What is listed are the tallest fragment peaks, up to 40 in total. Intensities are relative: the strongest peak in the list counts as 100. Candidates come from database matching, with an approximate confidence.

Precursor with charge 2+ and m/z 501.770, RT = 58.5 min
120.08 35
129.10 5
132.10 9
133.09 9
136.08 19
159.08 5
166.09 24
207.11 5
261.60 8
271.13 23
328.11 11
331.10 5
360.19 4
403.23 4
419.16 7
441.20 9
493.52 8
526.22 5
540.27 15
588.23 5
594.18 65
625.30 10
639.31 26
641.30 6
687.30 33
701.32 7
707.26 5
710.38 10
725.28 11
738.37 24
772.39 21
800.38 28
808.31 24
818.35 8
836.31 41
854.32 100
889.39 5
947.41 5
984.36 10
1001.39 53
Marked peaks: y1 +F (166.09), b6 (639.31), b7 +V (738.37), a7 (710.38)
Leading candidate: IPQDANVVF [very likely]
Chemical formula: C46H71N11O14
Share of listed intensity explained: 12%
Bond coverage: 3 of 8
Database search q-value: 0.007
Measured neutral mass: 1001.525 Da

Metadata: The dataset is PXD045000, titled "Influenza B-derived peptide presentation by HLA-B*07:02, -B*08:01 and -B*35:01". The sample comes from Homo sapiens. Recorded for this sample: strain: C1R.B*35:01; material: B-lymphoblastoid cells; genotype: transfected with HLA-B*35:01; treatment: uninfected; extract: HLA class I peptides immunopurified with W6/32 antibody; fraction: pool 1. The experiment did not involve protease digestion of the sample. Spectra from Q Exactive.